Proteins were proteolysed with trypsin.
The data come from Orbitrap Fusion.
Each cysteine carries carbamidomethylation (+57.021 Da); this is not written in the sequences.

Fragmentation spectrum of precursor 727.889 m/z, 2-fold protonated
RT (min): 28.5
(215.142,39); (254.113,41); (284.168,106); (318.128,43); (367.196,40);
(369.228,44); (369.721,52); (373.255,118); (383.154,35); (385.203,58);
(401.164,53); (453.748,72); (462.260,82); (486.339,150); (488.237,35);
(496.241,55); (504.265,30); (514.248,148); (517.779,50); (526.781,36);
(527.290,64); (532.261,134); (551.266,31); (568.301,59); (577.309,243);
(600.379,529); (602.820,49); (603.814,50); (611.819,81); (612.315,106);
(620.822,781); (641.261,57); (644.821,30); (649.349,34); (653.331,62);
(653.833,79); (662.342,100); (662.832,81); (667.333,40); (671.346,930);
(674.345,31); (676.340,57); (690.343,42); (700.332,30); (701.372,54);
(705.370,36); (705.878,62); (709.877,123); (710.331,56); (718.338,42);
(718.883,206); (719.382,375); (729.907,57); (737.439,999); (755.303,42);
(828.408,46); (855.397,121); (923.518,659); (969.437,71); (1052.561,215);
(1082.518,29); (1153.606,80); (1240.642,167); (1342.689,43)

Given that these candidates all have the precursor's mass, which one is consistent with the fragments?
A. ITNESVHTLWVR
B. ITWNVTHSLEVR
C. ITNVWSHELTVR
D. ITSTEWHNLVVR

Chosen: D (ITSTEWHNLVVR). b and y ions with a match: 4 for A, 6 for B, 5 for C and 20 for D.

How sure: 99%
Explained peaks: 215.14 -> b2 | 318.13 -> internal STE | 369.23 -> y6++ | 373.26 -> y3 | 385.20 -> b4-H2O | 453.75 -> y7-NH3++ | 462.26 -> y7++ | 486.34 -> y4 | 504.27 -> a5 | 514.25 -> b5-H2O | 517.78 -> y8-H2O++ | 526.78 -> y8++ | 532.26 -> b5 | 568.30 -> y9-H2O++ | 577.31 -> y9++ | 600.38 -> y5 | 611.82 -> y10-H2O++ | 612.32 -> y10-NH3++ | 620.82 -> y10++ | 662.34 -> y11-H2O++ | 662.83 -> y11-NH3++ | 671.35 -> y11++ | 690.34 -> a6 | 700.33 -> b6-H2O | 718.34 -> b6 | 718.88 -> p-H2O++ | 719.38 -> p-NH3++ | 737.44 -> y6 | 855.40 -> b7 | 923.52 -> y7 | 969.44 -> b8 | 1052.56 -> y8 | 1082.52 -> b9 | 1153.61 -> y9 | 1240.64 -> y10